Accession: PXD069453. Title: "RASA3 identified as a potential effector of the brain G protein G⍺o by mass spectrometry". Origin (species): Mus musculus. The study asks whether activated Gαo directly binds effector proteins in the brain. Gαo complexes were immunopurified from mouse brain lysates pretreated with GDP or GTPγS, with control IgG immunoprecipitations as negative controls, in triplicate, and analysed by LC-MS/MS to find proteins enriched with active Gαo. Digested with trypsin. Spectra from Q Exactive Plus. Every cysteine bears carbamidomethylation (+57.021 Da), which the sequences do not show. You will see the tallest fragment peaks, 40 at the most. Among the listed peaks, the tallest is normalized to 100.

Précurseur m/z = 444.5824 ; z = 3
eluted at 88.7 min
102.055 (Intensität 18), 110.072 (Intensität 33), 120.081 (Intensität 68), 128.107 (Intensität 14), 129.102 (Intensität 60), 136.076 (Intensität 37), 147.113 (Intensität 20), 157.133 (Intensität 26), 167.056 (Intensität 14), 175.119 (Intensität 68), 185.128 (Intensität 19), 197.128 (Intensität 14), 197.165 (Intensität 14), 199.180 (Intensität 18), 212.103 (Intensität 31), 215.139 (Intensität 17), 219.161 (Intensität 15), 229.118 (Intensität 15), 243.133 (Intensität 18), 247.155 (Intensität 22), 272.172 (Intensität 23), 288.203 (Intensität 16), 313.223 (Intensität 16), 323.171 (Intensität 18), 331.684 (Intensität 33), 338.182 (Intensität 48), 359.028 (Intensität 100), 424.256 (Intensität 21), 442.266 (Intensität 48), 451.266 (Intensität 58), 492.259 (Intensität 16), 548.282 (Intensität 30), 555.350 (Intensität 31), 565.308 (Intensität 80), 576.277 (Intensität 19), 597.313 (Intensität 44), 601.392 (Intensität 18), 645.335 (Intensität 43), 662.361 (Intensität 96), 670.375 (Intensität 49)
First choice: KALELDPNLYR
Probability correct: 99%
PTMs: none
Mass error: +0.7 ppm
Explained intensity: 61%
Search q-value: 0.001
Protein: Myosin-11 (Myh11, O08638)
Location: 752-762
Taxon: Mus musculus
Peptide ends: one end was not made by the enzyme
Order taken from the database: K1-L3
Assignments:
175.119: y(1)
338.182: y(2)
451.266: y(3)
565.308: y(4)
662.361: y(5)
331.684: y(5)++
313.223: b(3)
442.266: b(4)
555.350: b(5)
670.375: b(6)
548.282: y(4)-NH3
645.335: y(5)-NH3
323.171: y(5)-NH3++
424.256: b(4)-H2O
157.133: int(AL-CO)
185.128: int(AL)
212.103: int(PN)
215.139: int(LE-CO)
229.118: int(LD)
243.133: int(LE)
102.055: Imm-E
136.076: Imm-Y